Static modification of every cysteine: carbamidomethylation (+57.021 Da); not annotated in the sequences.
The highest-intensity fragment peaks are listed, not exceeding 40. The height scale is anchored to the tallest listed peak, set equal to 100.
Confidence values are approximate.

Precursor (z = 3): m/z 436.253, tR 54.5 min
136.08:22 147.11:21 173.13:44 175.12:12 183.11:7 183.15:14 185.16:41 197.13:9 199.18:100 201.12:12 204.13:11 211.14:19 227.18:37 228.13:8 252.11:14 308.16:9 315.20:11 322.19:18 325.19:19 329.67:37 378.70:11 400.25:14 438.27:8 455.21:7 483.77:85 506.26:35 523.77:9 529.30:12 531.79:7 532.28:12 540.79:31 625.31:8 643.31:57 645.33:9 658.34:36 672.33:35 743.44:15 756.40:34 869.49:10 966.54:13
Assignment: LLNPLLHGGTSGK 0.99
Modified residues: none
Theoretical neutral mass: 1305.7405 Da
Termini: one end was not made by the enzyme
Order not fixed by the main ion series: G8-S11
Annotated peaks: y1 = 147.11; y2 = 204.13; y6 = 506.26; y7 = 643.31; y8 = 756.40; y8²⁺ = 378.70; y9 = 869.49; y10 = 966.54; y10²⁺ = 483.77; y11²⁺ = 540.79; b2 = 227.18; b4 = 438.27; y7-H2O = 625.31; y11-H2O²⁺ = 531.79; y11-NH3²⁺ = 532.28; a2 = 199.18; internal PL-CO = 183.15; internal PL = 211.14; internal LN = 228.13; internal HGG = 252.11; internal LNP = 325.19

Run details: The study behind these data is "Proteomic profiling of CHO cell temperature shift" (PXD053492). Sample from Cricetulus griseus. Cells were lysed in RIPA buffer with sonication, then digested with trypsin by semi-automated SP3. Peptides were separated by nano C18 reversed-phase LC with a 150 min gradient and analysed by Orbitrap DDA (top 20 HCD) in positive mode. Sample details: strain: CHO-K1 (monoclonal antibody producing); material: cells; medium: SFM-II; treatment: 37 °C (no shift). Proteins were proteolysed with trypsin. These are HCD spectra acquired on Orbitrap Eclipse.